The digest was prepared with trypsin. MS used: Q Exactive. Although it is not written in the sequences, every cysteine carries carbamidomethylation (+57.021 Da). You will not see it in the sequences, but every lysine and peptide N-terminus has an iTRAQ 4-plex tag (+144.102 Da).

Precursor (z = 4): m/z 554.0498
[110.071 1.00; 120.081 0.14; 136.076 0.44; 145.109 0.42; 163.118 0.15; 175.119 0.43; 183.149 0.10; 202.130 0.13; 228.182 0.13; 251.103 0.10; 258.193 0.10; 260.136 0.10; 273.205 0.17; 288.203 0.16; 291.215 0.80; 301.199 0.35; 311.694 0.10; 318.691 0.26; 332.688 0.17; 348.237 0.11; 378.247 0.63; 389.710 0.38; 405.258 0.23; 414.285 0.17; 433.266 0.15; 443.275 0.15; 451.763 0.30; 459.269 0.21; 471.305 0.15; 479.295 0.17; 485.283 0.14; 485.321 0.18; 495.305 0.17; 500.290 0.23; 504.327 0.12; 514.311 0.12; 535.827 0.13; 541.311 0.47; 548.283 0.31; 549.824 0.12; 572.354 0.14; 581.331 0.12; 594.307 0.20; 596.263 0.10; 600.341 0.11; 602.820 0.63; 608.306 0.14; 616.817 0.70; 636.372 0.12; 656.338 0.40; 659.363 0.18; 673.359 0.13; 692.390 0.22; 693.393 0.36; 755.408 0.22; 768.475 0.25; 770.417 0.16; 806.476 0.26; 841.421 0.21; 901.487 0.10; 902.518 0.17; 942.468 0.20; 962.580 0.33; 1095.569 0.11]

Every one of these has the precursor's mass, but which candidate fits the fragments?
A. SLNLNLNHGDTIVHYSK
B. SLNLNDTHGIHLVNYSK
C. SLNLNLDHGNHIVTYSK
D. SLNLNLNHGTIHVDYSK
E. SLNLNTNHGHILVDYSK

E = SLNLNTNHGHILVDYSK. Tally of matched b and y ions: 5 for A, 5 for B, 5 for C, 7 for D and 12 for E.

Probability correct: 0.99
Peak assignments: 110.071 = H immonium, 136.076 = Y immonium, 145.109 = tag ion, 273.205 = y1-H2O, 291.215 = y1, 378.247 = y2, 459.269 = b3, 541.311 = y3, 548.283 = b9++, 572.354 = b4, 608.306 = b10-NH3++, 616.817 = b10++, 656.338 = y4, 673.359 = b11++, 755.408 = y5, 770.417 = b6-NH3, 901.487 = b7, 1095.569 = b9